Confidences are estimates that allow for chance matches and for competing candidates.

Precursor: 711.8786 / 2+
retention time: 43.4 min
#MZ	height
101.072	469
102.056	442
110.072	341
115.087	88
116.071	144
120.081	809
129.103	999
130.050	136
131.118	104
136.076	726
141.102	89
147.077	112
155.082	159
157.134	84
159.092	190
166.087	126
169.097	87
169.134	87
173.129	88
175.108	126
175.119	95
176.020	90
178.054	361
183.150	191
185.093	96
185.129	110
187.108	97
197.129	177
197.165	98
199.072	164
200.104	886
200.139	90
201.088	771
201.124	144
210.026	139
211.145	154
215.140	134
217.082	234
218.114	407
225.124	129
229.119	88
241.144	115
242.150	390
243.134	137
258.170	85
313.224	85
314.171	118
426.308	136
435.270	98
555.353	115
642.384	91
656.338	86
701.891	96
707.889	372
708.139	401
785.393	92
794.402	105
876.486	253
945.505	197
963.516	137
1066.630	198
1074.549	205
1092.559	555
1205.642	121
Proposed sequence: KALLESAYSELQA
Certainty: 99%
Competing matches: n/a
PTMs: none
Calculated monoisotopic mass: 1421.7402 Da
Matched intensity: 41%
Bond coverage: 9 of 12
Protein's organism: Macrostomum lignano
Measured neutral mass: 1421.743 Da
Order taken from the database: K1-A2, A7-Y8, Q12-A13
Annotated peaks:
218.114 → y2
200.139 → b2
313.224 → b3
426.308 → b4
555.353 → b5
642.384 → b6
876.486 → b8
963.516 → b9
1092.559 → b10
1205.642 → b11
200.104 → y2-H2O
201.088 → y2-NH3
314.171 → y3-NH3
945.505 → b9-H2O
1074.549 → b10-H2O
101.072 → imm. Q
102.056 → imm. E
136.076 → imm. Y

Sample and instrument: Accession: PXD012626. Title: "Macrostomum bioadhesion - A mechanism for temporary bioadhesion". Source species: Macrostomum lignano. Conditions of this sample: strain: DV1; material: tail tissue; extract: deglycosylated. Digested with Lys-N. Spectra from Q Exactive, fragmentation method HCD.